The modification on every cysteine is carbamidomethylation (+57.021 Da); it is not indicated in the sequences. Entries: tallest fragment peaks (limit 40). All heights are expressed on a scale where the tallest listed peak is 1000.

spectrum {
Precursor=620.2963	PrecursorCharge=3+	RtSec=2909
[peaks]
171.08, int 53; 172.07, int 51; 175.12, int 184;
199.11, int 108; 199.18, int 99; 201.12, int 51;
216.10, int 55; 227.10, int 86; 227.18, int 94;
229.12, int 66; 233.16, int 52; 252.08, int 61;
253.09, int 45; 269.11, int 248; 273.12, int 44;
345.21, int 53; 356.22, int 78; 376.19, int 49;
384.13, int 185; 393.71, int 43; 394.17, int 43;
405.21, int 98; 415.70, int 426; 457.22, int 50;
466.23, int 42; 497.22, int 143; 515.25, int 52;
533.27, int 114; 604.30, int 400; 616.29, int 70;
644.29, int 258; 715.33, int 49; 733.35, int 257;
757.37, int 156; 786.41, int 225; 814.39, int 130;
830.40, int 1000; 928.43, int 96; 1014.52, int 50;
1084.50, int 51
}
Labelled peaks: 175.12 -> y(1) | 405.21 -> y(3) | 533.27 -> y(4) | 604.30 -> y(5) | 733.35 -> y(6) | 830.40 -> y(7) | 415.70 -> y(7)++ | 466.23 -> y(8)++ | 269.11 -> b(2) | 384.13 -> b(3) | 497.22 -> b(4) | 644.29 -> b(5) | 757.37 -> b(6) | 814.39 -> b(7) | 928.43 -> b(8) | 515.25 -> b(9)++ | 715.33 -> y(6)-H2O | 457.22 -> y(8)-H2O++ | 1084.50 -> y(10)-H2O | 616.29 -> a(5) | 172.07 -> GN internal | 199.11 -> TP internal | 201.12 -> DL-CO internal | 216.10 -> NT internal | 227.10 -> PE internal | 229.12 -> DL internal | 253.09 -> HD internal | 273.12 -> GNT internal | 376.19 -> DLF internal
Peptide candidates: {"MHDLFLGNTPEAQTER": 0.99}
Modified residues: none | Chemical formula: C79H123N23O27S | Monoisotopic mass: 1857.8679 Da | Share of listed intensity explained: 84% | Backbone bonds with an ion: 13 of 15 | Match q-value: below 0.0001 | Taxon: Myxococcus xanthus | Measured neutral mass: 1857.867 Da | Order not fixed by the main ion series: M1-H2, T14-E15

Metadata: The sample analysed here came from Myxococcus xanthus DK 1622. Recorded for this sample: strain: DK1622 derivative. The protease here was trypsin. Note that the instrument was Q Exactive.